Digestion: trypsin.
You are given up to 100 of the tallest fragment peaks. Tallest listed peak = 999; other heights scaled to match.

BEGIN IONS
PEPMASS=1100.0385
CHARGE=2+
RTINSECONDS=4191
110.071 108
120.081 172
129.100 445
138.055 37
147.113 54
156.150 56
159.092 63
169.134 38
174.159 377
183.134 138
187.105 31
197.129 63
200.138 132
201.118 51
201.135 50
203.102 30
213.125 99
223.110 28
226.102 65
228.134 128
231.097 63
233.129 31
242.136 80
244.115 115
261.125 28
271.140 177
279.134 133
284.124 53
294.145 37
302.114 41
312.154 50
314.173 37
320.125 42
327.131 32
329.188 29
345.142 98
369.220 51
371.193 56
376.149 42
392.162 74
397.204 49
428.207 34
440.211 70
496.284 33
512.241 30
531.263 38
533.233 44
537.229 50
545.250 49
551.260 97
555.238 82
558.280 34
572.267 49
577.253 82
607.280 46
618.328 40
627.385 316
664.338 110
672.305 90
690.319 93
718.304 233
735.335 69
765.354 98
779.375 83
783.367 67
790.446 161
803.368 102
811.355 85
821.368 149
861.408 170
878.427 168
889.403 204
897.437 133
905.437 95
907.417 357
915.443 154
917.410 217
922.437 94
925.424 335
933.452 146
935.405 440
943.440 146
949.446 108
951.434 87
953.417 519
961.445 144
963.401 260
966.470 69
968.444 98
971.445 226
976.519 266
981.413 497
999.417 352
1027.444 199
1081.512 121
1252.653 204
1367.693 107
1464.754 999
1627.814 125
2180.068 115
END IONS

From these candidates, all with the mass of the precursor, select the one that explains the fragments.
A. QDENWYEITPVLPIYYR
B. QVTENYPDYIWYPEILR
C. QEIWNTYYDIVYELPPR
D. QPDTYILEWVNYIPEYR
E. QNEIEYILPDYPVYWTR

Answer: B
Totals of matched b and y ions: 0 for A, 11 for B, 2 for C, 0 for D and 0 for E.

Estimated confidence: 0.99
Ion assignments: 159.09 = imm. W; 200.14 = a2; 228.13 = b2; 312.15 = b3-NH3; 327.13 = internal-TEN-H2O; 329.19 = b3; 345.14 = internal-TEN; 376.15 = internal-YPD; 440.21 = b4-H2O; 555.24 = b5-NH3; 572.27 = b5; 618.33 = y9-NH3²⁺; 627.39 = y5; 718.30 = b6-NH3; 735.34 = b6; 790.45 = y6; 976.52 = y7; 1252.65 = y9; 1367.69 = y10; 1464.75 = y11; 1627.81 = y12